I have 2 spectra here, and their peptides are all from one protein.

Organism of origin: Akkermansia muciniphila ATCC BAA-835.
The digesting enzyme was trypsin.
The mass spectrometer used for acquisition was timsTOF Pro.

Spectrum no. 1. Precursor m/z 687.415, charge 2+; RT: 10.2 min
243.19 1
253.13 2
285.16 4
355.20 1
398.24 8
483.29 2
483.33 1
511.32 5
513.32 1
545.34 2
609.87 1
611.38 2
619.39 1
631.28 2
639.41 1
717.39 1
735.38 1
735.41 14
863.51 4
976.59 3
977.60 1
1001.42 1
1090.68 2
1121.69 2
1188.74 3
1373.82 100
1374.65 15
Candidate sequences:
- GQVIIKPGTVKPH (0.99)
Assignments: 253.13 = y_2, 735.41 = y_7, 863.51 = y_8, 976.59 = y_9, 545.34 = y_10²⁺, 1188.74 = y_11, 285.16 = b_3, 398.24 = b_4, 511.32 = b_5, 1121.69 = b_11, 609.87 = b_12²⁺, 717.39 = y_7-H2O, 483.33 = a_5, 1373.82 = prec, 355.20 = internal PGTV, 483.29 = internal PGTVK

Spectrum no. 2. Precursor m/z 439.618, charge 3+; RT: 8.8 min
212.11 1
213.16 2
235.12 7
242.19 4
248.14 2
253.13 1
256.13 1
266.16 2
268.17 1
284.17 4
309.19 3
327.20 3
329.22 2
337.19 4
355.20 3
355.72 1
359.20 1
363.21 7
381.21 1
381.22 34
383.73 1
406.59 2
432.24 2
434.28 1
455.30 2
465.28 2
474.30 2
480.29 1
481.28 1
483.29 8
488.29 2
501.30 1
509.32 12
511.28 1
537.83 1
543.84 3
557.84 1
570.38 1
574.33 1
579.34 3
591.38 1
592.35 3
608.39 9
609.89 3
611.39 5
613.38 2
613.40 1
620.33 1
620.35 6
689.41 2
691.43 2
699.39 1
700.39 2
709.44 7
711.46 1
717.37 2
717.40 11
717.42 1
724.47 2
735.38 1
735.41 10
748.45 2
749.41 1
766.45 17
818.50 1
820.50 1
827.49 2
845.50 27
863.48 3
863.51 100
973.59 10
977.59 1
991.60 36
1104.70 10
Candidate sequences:
- VIIKPGTVKPHK (0.99)
Assignments: 284.17 = y_2, 381.22 = y_3, 509.32 = y_4, 608.39 = y_5, 709.44 = y_6, 766.45 = y_7, 863.51 = y_8, 991.60 = y_9, 1104.70 = y_10, 406.59 = y_11³⁺, 213.16 = b_2, 266.16 = y_2-H2O, 363.21 = y_3-H2O, 691.43 = y_6-H2O, 748.45 = y_7-H2O, 845.50 = y_8-H2O, 973.59 = y_9-H2O, 543.84 = y_10-H2O²⁺, 591.38 = b_6-NH3, 235.12 = internal PH, 242.19 = internal IK, 256.13 = internal PGT, 329.22 = internal TVK, 355.20 = internal PGTV, 483.29 = internal PGTVK

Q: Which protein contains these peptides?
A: Elongation factor Tu (tuf, B2UQY9).

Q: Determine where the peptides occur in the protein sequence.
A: GQVIIKPGTVKPH (290-302), VIIKPGTVKPHK (292-303).

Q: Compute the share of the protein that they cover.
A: covered=14; length=394 residues; coverage=4%